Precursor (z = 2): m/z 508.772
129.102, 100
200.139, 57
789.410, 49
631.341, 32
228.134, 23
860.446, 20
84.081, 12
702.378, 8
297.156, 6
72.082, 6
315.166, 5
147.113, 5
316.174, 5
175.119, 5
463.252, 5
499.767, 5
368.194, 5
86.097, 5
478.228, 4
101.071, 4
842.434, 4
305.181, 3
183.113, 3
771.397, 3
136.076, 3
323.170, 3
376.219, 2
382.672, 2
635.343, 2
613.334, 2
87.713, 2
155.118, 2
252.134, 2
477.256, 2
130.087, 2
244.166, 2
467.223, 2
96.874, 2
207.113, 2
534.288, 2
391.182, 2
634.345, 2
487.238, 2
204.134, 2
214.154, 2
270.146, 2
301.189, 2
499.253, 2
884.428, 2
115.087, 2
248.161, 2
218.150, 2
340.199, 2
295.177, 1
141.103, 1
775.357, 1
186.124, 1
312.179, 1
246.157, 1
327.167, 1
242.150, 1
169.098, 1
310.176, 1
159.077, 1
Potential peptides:
1. [Carbamidomethyl]-VASAPASAGTK [80%]
Observed mass: 1015.529 Da
Identified fragments: a1 at 129.102, a2 at 200.139, y9 at 789.410, y7 at 631.341, b2 at 228.134, y10 at 860.446, immonium K-NH3 at 84.081, y8 at 702.378, b3-H2O at 297.156, immonium V at 72.082, b3 at 315.166, y1 at 147.113, y7^2+ at 316.174, y5 at 463.252, prec-H2O^2+ at 499.767, b4-H2O at 368.194, y10-H2O at 842.434, y3 at 305.181, y9-H2O at 771.397, y4 at 376.219, y7-H2O at 613.334, y1-NH3 at 130.087, y6 at 534.288, y2 at 248.161, internal-AP-CO at 141.103, internal-ASAP at 327.167, internal-AP at 169.098, internal-AS at 159.077

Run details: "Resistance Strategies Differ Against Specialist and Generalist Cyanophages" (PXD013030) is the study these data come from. Conditions of this sample: organism: Synechococcus; treatment: cyanophage infection. Proteins were proteolysed with trypsin. Instrument used: Q Exactive. Fragmentation used: HCD.